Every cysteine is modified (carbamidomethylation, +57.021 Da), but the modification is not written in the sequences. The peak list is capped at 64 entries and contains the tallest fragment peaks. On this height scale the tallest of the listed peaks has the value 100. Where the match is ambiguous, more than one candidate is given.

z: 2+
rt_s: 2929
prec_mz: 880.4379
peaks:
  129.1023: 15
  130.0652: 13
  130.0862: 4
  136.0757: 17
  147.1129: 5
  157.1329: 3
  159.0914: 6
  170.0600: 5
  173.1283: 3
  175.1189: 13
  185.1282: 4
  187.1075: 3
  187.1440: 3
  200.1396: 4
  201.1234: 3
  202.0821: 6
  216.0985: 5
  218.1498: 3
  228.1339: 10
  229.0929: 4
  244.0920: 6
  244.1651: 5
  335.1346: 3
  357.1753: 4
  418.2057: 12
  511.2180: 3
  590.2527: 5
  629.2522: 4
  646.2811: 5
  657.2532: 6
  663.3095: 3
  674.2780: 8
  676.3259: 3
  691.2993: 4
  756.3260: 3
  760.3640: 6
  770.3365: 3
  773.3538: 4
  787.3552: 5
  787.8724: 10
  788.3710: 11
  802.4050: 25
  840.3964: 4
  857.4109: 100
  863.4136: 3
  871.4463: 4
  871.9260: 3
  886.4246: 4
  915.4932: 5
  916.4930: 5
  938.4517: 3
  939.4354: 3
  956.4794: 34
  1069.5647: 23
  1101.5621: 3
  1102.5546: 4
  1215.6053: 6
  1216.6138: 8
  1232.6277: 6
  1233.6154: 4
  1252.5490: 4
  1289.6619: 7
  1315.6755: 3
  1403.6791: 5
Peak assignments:
136.0757 → imm. Y
175.1189 → y1
200.1396 → a2
216.0985 → int(NE-CO)
228.1339 → b2
244.0920 → int(NE)
335.1346 → int(NGY)
357.1753 → b3
418.2057 → y4
511.2180 → b5-NH3
590.2527 → y6
663.3095 → a6
674.2780 → b6-NH3
691.2993 → b6
760.3640 → y8
787.3552 → b7-NH3
857.4109 → y9
871.9260 → precursor-NH3^2
886.4246 → b8-NH3
956.4794 → y10
1069.5647 → y11
1215.6053 → y12-NH3
1216.6138 → y12-NH3 M+1
1232.6277 → y12
1403.6791 → y14
Peptide matches:
#1 LNENGYIVPGLGDAGDR (99%)
Elemental formula: C75H118N22O27
Calculated mass: 1758.8537 Da
Matched intensity: 58%
Bond coverage: 10 of 16
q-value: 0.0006
Measured neutral mass: 1758.861 Da
Residues whose order the peaks leave open: L1-N2, N4-G5, G10-L11, G12-D13, A14-D16

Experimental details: Digestion protease: trypsin.